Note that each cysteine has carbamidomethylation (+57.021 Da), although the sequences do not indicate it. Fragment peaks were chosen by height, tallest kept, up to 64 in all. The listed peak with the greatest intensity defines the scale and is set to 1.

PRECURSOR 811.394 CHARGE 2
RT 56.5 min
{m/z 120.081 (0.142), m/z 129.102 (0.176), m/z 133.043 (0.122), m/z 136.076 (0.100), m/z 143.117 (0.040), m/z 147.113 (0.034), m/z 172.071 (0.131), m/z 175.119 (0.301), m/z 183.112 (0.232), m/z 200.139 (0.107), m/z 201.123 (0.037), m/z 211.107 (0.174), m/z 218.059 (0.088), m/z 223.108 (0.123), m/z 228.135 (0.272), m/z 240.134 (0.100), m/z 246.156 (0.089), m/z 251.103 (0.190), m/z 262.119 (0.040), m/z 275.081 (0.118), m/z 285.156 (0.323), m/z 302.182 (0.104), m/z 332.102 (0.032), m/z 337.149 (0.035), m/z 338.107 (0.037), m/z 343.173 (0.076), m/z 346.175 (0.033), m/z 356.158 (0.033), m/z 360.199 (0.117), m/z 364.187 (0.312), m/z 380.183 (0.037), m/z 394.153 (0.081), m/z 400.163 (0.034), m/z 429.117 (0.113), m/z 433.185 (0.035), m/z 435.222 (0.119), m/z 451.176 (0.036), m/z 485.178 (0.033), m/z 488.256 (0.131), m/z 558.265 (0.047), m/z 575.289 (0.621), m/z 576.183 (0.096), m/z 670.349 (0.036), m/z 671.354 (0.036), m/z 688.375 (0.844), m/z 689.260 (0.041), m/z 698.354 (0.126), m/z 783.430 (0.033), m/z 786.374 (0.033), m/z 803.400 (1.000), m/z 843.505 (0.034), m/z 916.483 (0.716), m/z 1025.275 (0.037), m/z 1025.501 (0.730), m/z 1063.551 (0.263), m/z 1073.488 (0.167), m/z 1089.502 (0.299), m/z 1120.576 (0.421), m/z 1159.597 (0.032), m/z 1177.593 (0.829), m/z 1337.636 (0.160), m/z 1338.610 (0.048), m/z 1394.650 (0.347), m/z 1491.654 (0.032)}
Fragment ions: 120.081: imm F, 133.043: imm C(cam), 172.071: int(NG), 175.119: y1, 183.112: int(IS-H2O), 200.139: a2, 201.123: int(IS), 211.107: b2-NH3, 218.059: int(GC), 228.135: b2, 246.156: y2, 262.119: int(GGF), 275.081: int(GCG), 285.156: b3, 332.102: int(NGC), 343.173: y3-NH3, 360.199: y3, 485.178: b5-NH3, 488.256: y4, 558.265: y5-NH3, 575.289: y5, 671.354: y6-NH3, 688.375: y6, 786.374: y7-NH3, 803.400: y7, 916.483: y8, 1063.551: y9, 1120.576: y10, 1177.593: y11, 1337.636: y12, 1394.650: y13, 1491.654: y14-NH3
Proposed peptide: LNGCGGFIDISQNAR
Estimated confidence: 0.99
Could also be: nothing close
Elemental formula: C67H108N22O23S; Calculated mass: 1620.7678 Da; Bonds covered: 13 of 14; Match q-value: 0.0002; Measured neutral mass: 1620.773 Da; Order taken from the database: L1-N2

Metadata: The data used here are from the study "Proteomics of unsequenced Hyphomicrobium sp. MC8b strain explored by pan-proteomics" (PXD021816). Sampled organism(s): Hyphomicrobium sp. MC8b. Recorded for this sample: strain: MC8b; material: cells; medium: mineral minimal medium; time: exponential phase; genome: PRJEB40967. Peptides were generated by digestion with trypsin. Note that the instrument was Q Exactive HF.